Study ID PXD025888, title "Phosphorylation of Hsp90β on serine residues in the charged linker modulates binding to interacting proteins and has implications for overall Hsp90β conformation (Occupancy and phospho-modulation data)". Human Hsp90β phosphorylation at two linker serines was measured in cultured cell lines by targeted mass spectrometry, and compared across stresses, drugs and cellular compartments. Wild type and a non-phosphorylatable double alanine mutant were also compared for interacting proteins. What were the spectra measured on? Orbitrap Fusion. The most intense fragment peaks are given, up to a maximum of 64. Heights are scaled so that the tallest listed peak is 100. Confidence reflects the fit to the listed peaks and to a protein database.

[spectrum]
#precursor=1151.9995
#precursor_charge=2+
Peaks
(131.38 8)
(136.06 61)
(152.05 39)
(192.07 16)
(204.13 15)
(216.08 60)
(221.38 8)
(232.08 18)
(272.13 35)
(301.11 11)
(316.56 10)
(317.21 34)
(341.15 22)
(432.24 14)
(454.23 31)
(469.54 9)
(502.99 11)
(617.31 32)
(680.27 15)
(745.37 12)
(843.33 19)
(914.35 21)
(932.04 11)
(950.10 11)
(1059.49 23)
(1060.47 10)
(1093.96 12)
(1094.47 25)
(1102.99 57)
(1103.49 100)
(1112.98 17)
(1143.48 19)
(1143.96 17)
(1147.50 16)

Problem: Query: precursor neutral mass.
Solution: That works out to 2301.984 Da: (m/z − 1.00728) × 2.

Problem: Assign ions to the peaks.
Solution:
204.13: y2
272.13: b2
301.11: int(DAN)
317.21: y3
341.15: b3-H3PO4
432.24: y4
454.23: b4-H3PO4
617.31: y6
680.27: b6
745.37: y7
843.33: b7
914.35: b8
1059.49: y10
1102.99: p-H3PO4++
1103.49: p-H3PO4++ iso1
1143.48: p-NH3++

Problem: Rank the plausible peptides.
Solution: RDS(ph)LGAYASQDANEQGQDLGK
Assignment confidence: almost certain
Could also be: none found

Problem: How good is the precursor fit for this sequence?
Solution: We calculate m/z 1152.0004, so the error is -0.8 ppm.

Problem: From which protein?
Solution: 182 kDa tankyrase-1-binding protein (TNKS1BP1, Q9C0C2), residues 891 to 911.

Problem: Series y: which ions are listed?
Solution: y2, y3, y4, y6, y7 and y10.

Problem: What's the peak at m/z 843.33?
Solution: m/z 843.33 represents b7, namely the first 7 residues (RDSLGAY), charge 1+.